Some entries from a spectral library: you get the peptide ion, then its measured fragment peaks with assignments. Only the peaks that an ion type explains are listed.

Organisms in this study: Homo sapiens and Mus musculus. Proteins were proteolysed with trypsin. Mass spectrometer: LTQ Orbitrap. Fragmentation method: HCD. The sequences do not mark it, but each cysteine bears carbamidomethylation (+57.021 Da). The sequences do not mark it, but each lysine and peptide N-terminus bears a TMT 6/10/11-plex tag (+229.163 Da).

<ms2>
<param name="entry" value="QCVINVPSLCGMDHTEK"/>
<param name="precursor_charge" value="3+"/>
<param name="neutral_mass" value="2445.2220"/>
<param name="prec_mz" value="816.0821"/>
<mz_values>110.071 133.043 157.097 167.081 169.133 185.092 197.128 228.134 230.170 253.093 295.170 330.234 358.229 363.211 376.276 490.265 505.319 518.260 589.333 606.366 617.328 725.414 730.411 743.425 844.454 858.451 915.528 943.522 1046.513 1206.544 1503.710</mz_values>
<intensity_values>16.74 6.41 5.68 5.53 5.60 9.91 5.14 6.13 56.84 6.62 7.93 5.47 15.22 5.10 42.14 5.77 22.49 37.28 16.02 35.99 54.74 5.72 38.31 24.78 100.00 8.95 9.32 36.18 10.32 8.06 8.83</intensity_values>
<annotation>"immonium H" "immonium C(cam)" "int PS-CO" "int PS-H2O" "int VP-CO" "int PS" "int VP" "int IN" "whole tag" "int DH" "y3-NH3²⁺" "a1" "b1" "y4-H2O²⁺" "y1" "a2" "y2" "b2" "a3" "y3" "b3" "y4-H2O" "b4" "y4" "b5" "y5" "a6" "b6" "y7" "y8" "y11"</annotation>
</ms2>
Conf.: almost certain

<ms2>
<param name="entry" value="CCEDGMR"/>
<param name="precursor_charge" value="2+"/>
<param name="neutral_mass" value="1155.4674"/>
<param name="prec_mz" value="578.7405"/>
<mz_values>112.087 133.043 158.092 161.074 175.119 189.069 230.170 289.133 290.081 346.154 362.207 363.181 390.202 405.107 461.181 478.208 522.238 550.233 651.280 679.275 767.280 794.302 851.323</mz_values>
<intensity_values>5.38 5.36 22.34 6.82 56.74 5.48 19.57 6.61 6.27 7.14 9.83 100.00 15.73 6.34 4.90 9.56 9.11 14.81 11.09 12.83 8.83 48.22 33.64</intensity_values>
<annotation>"immonium R-NH3" "immonium C(cam)" "y1-NH3" "int GM-CO" "y1" "int GM" "whole tag" "y2-NH3" "int CE" "y3-NH3" "a1" "y3" "b1" "int CED" "y4-NH3" "y4" "a2" "b2" "a3" "b3" "y6" "b4" "b5"</annotation>
</ms2>
Conf.: almost certain

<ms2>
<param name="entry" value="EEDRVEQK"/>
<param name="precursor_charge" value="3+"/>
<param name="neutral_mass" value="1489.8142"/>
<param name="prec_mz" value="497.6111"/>
<mz_values>230.169 359.212 376.275 380.195 444.776 487.307 488.255 494.250 502.289 504.333 566.810 603.281 615.364 633.375 732.442 742.354</mz_values>
<intensity_values>100.00 21.94 52.24 15.62 26.48 18.90 23.61 12.52 20.82 31.81 12.09 40.73 12.09 25.92 12.99 37.00</intensity_values>
<annotation>"whole tag" "b1" "y1" "b4²⁺" "y5²⁺" "y2-NH3" "b2" "b6²⁺" "y6²⁺" "y2" "y7²⁺" "b3" "y3-H2O" "y3" "y4" "b4-NH3"</annotation>
</ms2>
Conf.: almost certain